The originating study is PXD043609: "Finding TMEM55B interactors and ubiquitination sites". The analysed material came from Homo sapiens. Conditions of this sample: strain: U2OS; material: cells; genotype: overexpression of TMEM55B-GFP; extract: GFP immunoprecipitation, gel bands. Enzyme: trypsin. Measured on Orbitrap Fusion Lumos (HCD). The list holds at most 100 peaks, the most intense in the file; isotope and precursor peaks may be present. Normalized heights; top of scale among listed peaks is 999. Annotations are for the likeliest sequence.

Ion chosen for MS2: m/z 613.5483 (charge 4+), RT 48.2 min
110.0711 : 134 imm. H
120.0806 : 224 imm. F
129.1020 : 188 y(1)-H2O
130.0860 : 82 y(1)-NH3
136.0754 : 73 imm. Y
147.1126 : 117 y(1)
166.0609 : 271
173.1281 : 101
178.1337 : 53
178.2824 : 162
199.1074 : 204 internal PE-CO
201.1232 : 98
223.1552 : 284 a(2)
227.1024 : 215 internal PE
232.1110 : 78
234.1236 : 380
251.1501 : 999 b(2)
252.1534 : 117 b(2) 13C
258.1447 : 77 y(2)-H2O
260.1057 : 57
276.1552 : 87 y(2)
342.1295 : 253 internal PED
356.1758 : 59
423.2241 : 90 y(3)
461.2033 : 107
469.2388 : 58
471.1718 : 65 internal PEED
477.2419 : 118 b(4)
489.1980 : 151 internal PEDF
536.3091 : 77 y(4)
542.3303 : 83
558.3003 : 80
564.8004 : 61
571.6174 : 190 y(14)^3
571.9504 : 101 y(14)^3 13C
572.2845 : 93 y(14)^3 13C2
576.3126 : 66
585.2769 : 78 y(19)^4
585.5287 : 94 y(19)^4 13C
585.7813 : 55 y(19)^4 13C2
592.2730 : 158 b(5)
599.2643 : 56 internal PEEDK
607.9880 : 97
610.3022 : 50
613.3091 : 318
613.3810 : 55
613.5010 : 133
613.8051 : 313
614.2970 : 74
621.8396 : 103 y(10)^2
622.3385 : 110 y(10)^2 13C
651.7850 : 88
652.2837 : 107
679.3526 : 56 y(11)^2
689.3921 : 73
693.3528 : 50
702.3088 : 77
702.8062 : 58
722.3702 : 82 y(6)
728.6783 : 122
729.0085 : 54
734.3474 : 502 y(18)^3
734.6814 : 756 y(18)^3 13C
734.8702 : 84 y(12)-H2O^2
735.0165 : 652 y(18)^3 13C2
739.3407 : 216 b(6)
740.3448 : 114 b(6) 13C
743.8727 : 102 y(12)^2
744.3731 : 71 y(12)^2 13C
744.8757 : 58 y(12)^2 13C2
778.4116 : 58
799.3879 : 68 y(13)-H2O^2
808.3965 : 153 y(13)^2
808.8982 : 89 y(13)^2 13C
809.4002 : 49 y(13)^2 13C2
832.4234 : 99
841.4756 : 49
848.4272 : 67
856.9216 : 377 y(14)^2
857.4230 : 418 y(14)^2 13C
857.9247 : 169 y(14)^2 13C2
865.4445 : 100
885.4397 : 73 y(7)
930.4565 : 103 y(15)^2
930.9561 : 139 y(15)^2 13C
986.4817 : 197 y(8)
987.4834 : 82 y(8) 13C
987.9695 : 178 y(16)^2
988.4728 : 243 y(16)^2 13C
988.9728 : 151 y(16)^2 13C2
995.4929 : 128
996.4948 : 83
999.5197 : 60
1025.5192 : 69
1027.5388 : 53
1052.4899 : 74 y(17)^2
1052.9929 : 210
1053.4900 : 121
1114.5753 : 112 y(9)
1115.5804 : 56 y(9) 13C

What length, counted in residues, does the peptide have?
20 residues long.

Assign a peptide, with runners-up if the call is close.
{"LHPEDFPEEDKKTYGEIFEK": "99%"}